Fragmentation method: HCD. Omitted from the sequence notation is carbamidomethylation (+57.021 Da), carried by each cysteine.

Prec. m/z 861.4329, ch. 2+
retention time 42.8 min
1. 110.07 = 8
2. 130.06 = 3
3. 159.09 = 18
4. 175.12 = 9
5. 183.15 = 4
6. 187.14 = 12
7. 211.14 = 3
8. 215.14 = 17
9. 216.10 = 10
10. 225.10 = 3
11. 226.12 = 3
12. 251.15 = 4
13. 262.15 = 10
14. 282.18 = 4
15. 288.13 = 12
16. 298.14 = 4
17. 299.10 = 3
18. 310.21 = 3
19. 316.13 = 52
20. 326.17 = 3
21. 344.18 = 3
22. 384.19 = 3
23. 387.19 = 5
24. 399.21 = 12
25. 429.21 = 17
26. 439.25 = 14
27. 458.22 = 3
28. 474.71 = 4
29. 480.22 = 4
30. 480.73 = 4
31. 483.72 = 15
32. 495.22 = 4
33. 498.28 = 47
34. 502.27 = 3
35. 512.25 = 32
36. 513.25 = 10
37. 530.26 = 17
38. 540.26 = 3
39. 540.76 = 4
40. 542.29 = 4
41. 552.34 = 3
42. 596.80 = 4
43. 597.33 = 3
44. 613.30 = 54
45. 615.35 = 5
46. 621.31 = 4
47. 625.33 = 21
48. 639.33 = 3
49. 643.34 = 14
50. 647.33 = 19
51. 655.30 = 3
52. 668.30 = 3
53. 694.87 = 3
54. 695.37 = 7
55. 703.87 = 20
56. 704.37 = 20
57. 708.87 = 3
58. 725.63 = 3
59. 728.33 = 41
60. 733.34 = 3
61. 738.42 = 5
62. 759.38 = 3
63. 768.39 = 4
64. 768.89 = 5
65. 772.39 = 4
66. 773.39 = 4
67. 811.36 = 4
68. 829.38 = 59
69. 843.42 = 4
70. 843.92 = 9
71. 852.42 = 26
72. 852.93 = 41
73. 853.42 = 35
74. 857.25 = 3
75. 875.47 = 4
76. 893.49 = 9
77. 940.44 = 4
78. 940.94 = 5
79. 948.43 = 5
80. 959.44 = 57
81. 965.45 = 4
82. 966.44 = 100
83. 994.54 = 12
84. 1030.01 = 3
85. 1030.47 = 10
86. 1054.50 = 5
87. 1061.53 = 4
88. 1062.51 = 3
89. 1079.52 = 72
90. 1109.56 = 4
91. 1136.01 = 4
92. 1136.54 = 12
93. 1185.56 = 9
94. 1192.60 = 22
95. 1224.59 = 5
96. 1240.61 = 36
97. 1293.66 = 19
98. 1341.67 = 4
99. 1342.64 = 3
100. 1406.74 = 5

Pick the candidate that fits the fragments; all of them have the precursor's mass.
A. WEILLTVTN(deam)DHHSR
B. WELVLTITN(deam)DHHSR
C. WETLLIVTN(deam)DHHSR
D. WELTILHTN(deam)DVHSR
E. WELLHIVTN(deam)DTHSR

Result: D, WELTILHTN(deam)DVHSR.

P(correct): 99%
Fragment assignments: 110.07: Imm-H, 159.09: Imm-W, 175.12: y1, 187.14: int. LT-CO, 215.14: int. LT, 251.15: int. LH, 262.15: y2, 288.13: a2, 316.13: b2, 326.17: int. ELT-H2O, 344.18: int. ELT, 399.21: y3, 429.21: b3, 474.71: y8-H2O(2+), 483.72: y8(2+), 498.28: y4, 502.27: a4, 512.25: b4-H2O, 530.26: b4, 540.26: y9(2+), 540.76: y9(2+) M+1, 596.80: y10(2+), 613.30: y5, 615.35: a5, 625.33: b5-H2O, 643.34: b5, 647.33: y11(2+), 694.87: y12-H2O(2+), 703.87: y12(2+), 704.37: y12(2+) M+1, 728.33: y6, 738.42: b6-H2O, 759.38: y13-H2O(2+), 768.39: y13(2+), 768.89: y13(2+) M+1, 811.36: y7-H2O, 829.38: y7, 852.42: prec-H2O(2+), 852.93: prec-NH3(2+), 875.47: b7-H2O, 893.49: b7, 948.43: y8-H2O, 966.44: y8, 994.54: b8, 1062.51: y9-NH3, 1079.52: y9, 1109.56: b9, 1192.60: y10, 1224.59: b10, 1293.66: y11, 1406.74: y12